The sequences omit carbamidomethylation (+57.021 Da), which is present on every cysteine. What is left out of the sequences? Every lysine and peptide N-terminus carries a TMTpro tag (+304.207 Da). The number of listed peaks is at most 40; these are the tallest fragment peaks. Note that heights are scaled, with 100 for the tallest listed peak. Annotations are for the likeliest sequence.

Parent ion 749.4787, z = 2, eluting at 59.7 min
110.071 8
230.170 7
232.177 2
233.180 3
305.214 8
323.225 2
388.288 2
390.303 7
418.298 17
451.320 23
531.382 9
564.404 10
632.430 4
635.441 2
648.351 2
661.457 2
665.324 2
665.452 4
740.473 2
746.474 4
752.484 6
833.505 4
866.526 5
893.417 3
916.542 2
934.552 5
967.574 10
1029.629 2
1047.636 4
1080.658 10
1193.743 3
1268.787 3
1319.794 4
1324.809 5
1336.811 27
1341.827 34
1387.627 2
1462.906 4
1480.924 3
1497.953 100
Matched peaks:
451.320,y1
564.404,y2
665.452,y3
752.484,y4
866.526,y5
967.574,y6
1080.658,y7
418.298,b1
531.382,b2
632.430,b3
746.474,b4
833.505,b5
934.552,b6
1047.636,b7
916.542,b6-H2O
1029.629,b7-H2O
390.303,a1
740.473,p-H2O++
1497.953,p
305.214,whole tag
First choice: IITNSTLK [very high]
Molecular formula: C55[13C]14H122N12[15N]4O19; Theoretical neutral mass: 1496.9423 Da; Error: +0.3 ppm; Explained intensity: 66%; Protein match: Neurofibromin 1 (Nf1, A0A0G2JWL3); Residues: 417-424; Organism: Rattus norvegicus; Neutral mass: 1496.943 Da; Order not fixed by the main ion series: none

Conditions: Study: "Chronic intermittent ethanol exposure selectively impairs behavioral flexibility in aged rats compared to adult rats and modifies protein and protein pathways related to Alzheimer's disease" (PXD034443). The sample was obtained from Rattus norvegicus. Conditions of this sample: material: hippocampus; time: young adult (8 weeks old at start); tmt mix: ethanol gavage and water gavage rats; fraction: 18. The proteins were cleaved with trypsin. The data come from Q Exactive HF.